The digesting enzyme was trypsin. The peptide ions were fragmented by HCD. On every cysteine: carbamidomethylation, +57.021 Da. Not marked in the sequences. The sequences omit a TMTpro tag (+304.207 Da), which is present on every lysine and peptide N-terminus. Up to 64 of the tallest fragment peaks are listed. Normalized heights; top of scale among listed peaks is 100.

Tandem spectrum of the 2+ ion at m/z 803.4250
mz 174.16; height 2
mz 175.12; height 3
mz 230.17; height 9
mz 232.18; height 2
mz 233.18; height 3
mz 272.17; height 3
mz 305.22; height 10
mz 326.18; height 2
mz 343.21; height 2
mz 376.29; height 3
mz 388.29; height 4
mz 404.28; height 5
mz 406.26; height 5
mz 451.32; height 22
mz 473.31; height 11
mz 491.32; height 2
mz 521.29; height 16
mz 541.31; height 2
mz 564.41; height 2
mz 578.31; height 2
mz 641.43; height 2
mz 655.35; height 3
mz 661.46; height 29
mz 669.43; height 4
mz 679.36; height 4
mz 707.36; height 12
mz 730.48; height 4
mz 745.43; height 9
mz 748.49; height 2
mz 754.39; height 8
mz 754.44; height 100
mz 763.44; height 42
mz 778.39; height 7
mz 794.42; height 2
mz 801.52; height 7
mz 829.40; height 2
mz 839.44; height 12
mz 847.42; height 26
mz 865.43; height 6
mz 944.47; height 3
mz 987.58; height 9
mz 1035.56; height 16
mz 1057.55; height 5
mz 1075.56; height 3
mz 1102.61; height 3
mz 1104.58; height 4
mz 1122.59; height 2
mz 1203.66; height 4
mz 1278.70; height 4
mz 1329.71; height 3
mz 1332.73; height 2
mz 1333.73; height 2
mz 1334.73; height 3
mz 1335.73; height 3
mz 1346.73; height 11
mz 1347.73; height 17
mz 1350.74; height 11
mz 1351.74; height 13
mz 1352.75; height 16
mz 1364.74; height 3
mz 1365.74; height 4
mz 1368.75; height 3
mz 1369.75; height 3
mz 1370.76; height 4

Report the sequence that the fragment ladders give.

Taking the precursor at m/z 803.4250 with its charge of 2+, we get a neutral mass of 1604.835 Da.

With water plus a proton (19.018) as the starting point, the y ladder from the C-terminus reads:
y1 451.32: +432.30 = K(+304.21)
y2 564.41: +113.09 = L/I
y3 661.46: +97.05 = P
Whole peptide (MH+) minus the last y ion: 944.38 = a gap (residues unknown)

The b ladder begins at 1.007 (a proton) and is read from the N-terminus:
b1 406.26: +405.25 = T with the terminal +304.21
b2 521.29: +115.03 = D
b3 578.31: +57.02 = G
b4 707.36: +129.05 = E
b5 778.39: +71.03 = A

Across the two ladders, b 778.39 to the complement of y 661.46: 167.00 = S(+79.97)

The peptide assignment is TDGEAS(ph)PLK, for which the calculated mass is 1604.831 Da. These steps cannot tell L from I.

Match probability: 0.99
Matched peaks: 305.22 intact tag | 406.26 b1+ | 451.32 y1+ | 521.29 b2+ | 564.41 y2+ | 578.31 b3+ | 661.46 y3+ | 679.36 a4+ | 707.36 b4+ | 730.48 y4-H3PO4+ | 754.44 precursor-H3PO4++ | 778.39 b5+ | 794.42 precursor-H2O++ | 801.52 y5-H3PO4+ | 847.42 b6-H3PO4+ | 944.47 b7-H3PO4+ | 987.58 y7-H3PO4+ | 1057.55 b8-H3PO4+ | 1102.61 y8-H3PO4+